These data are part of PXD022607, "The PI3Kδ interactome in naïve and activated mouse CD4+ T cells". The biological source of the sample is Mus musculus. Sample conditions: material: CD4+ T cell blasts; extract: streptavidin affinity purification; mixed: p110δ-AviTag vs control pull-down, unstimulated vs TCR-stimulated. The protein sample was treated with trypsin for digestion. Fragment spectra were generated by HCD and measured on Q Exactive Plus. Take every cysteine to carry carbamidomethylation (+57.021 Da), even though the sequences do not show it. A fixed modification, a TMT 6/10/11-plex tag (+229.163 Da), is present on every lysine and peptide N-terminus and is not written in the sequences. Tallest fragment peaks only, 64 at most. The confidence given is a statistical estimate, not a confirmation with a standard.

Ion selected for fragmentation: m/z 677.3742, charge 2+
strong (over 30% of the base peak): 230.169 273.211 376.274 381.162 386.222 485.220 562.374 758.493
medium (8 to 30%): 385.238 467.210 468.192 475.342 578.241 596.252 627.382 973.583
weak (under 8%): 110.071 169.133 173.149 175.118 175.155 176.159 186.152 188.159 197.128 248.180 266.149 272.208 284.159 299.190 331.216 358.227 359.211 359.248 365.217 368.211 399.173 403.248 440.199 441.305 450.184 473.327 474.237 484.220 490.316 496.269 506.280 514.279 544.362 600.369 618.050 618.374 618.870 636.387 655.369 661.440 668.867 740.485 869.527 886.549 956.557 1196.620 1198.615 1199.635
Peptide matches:
1. EFTQ[Deamidated]QNK: 30%
2. EFTQQNK isolated at M+1: 10%
The 1 Da shift has two readings: isotope or deamidation.
Neutral mass: 1352.734 Da
Peak labels, taking the likeliest candidate:
230.17,tag ion
376.27,y1
359.21,b1
331.22,a1
618.37,y3
490.32,y2
506.28,b2
359.25,y1-NH3